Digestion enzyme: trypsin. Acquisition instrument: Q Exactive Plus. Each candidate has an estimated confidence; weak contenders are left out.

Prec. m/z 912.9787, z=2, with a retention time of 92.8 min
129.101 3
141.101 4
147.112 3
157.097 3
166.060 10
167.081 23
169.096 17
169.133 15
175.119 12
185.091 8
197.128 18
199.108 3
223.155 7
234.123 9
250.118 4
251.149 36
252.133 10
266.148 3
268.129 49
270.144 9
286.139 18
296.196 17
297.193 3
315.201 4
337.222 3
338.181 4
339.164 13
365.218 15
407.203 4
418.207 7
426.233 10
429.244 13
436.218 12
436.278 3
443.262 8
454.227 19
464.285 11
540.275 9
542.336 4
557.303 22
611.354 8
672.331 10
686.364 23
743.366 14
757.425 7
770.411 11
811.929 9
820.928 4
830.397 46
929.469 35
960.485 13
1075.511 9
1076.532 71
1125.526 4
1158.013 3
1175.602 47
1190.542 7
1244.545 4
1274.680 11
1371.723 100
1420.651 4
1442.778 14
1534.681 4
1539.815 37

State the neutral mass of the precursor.
The m/z less the proton mass (1.00728), all multiplied by 2, is 1823.943 Da.

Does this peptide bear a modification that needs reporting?
No modification to report.

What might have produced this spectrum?
PSTPAPVVFVSADQGGPAK (98%)

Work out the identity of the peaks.
y(1)-18 129.101; internal-PA-28 141.101; y(1) 147.112; a(2) 157.097; b(2)-18 167.081; internal-PA 169.096; internal-PV-28 169.133; b(2) 185.091; internal-PV 197.128; internal-TP 199.108; internal-TPA-18 252.133; internal-PAP 266.148; b(3)-18 268.129; internal-TPA 270.144; b(3) 286.139; internal-PVV 296.196; y(3)-18 297.193; y(3) 315.201; internal-PAPV 365.218; a(5) 426.233; y(5) 429.244; b(5)-18 436.218; internal-PVVF 443.262; b(5) 454.227; internal-PAPVV 464.285; y(6)-17 540.275; internal-PVVFV 542.336; y(6) 557.303; internal-PAPVVF 611.354; y(7) 672.331; y(14)^2 686.364; y(8) 743.366; y(16)^2 770.411; y(17)-18^2 811.929; y(17)^2 820.928; y(9) 830.397; y(10) 929.469; y(11) 1076.532; y(12) 1175.602; y(13) 1274.680; y(14) 1371.723; y(16) 1539.815